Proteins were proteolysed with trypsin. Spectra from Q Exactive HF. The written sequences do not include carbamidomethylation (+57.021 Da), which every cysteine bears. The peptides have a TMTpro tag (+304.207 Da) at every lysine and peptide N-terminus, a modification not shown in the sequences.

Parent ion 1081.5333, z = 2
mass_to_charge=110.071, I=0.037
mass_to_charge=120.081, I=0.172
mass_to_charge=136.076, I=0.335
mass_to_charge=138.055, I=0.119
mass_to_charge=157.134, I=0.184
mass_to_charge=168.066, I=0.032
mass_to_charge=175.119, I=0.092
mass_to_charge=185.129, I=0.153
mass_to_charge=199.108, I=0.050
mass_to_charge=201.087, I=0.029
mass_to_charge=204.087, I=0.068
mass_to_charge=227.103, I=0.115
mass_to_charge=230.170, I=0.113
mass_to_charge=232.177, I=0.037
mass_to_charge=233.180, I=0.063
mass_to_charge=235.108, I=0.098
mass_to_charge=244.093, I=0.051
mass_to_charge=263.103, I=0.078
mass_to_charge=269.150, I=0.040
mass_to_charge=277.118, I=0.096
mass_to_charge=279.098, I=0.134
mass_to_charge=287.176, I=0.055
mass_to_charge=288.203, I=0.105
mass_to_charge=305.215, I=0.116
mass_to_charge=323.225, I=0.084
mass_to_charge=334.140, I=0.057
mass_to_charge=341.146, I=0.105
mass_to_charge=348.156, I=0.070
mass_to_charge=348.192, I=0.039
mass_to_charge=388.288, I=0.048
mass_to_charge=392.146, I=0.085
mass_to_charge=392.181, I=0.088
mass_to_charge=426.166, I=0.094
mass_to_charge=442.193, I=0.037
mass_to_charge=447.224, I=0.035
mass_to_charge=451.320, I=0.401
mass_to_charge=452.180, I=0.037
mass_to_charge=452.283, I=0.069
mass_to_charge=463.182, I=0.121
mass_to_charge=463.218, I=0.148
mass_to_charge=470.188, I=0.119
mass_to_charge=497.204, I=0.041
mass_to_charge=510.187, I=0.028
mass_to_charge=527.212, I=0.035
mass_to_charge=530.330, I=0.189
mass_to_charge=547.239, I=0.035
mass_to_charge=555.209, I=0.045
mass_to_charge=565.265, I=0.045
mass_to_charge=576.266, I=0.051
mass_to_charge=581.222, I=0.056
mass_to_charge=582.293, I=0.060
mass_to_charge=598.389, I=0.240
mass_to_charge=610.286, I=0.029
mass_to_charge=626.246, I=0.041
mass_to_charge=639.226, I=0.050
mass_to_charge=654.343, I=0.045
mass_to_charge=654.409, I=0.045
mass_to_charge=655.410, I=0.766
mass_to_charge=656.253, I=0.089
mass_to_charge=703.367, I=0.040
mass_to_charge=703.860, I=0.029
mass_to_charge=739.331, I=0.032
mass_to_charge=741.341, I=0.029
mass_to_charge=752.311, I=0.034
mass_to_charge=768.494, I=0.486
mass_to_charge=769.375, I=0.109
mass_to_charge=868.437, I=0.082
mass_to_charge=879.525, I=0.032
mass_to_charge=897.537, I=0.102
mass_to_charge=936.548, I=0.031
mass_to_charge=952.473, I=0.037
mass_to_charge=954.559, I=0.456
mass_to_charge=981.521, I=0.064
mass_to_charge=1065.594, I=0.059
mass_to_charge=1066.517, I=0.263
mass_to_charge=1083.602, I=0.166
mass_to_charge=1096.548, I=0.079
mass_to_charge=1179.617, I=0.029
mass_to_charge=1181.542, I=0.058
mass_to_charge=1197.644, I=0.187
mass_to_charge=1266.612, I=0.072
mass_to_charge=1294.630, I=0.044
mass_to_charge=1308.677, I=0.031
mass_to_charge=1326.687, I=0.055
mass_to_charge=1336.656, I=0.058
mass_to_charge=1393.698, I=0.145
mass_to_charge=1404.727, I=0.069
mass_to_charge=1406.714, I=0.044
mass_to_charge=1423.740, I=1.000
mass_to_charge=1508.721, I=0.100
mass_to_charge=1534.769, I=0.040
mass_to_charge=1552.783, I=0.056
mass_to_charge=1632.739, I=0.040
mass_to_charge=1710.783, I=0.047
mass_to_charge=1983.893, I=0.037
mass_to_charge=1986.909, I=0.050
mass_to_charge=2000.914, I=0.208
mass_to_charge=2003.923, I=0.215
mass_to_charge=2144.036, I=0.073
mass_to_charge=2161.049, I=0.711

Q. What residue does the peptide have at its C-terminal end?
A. Residue: arginine (R).

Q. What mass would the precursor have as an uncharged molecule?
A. Multiplying (m/z − 1.00728) by 2 gives a neutral mass of 2161.052 Da.

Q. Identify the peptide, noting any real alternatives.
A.
1. FSDDVIDNGSYDIEIR: 99%

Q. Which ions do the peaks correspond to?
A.
175.119: y1
288.203: y2
530.330: y4
952.473: y8
1066.517: y9
1181.542: y10
1294.630: y11
1393.698: y12
1508.721: y13
1710.783: y15
452.283: b1
654.343: b3
769.375: b4
868.437: b5
981.521: b6
1096.548: b7
1632.739: b12
120.081: imm. F
136.076: imm. Y
305.215: whole tag

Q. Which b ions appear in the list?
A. b1, b3, b4, b5, b6, b7 and b12.

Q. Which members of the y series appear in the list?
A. y1, y2, y4, y8, y9, y10, y11, y12, y13 and y15.